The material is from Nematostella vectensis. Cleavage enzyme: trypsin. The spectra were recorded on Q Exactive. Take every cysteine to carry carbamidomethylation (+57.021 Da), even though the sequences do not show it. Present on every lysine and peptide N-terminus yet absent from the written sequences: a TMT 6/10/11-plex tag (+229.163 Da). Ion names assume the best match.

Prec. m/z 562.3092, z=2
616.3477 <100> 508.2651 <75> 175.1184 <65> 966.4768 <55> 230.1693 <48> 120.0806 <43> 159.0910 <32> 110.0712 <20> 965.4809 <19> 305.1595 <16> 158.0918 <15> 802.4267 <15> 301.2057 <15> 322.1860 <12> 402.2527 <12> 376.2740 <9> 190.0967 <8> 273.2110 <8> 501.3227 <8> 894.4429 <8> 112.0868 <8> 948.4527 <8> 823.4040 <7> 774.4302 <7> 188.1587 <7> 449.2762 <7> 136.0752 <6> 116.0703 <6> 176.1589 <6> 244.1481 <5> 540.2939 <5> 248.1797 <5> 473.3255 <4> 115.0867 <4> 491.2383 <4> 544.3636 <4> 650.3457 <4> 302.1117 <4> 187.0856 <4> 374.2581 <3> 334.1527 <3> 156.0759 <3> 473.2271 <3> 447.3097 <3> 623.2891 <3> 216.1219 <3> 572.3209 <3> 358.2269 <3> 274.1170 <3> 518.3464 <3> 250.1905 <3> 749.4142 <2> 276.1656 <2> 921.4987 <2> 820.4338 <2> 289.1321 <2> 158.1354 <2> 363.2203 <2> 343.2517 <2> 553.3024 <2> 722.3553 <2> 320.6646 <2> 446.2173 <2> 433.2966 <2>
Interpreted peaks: y1 = 175.1184; y2 = 322.1860; y3 = 508.2651; y4 = 623.2891; y5 = 722.3553; y6 = 823.4040; b1 = 301.2057; b2 = 402.2527; b3 = 501.3227; b4 = 616.3477; b5 = 802.4267; y1-NH3 = 158.0918; y2-NH3 = 305.1595; y3-NH3 = 491.2383; a1 = 273.2110; a2 = 374.2581; a3 = 473.3255; a5 = 774.4302; parent-H2O 2+ = 553.3024; int(DW-CO) = 274.1170; int(DW) = 302.1117; int(WF) = 334.1527; imm(R-NH3) = 112.0868; imm(F) = 120.0806; imm(W) = 159.0910; cleaved tag = 230.1693
Best hit: ATVDWFR
How sure: 99%
Modifications: only the fixed ones | Calculated mass: 1122.6025 Da | Error: +1.2 ppm | Matched intensity: 69% | Cleavages seen: 6 of 6 | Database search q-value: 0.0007 | Neutral mass: 1122.604 Da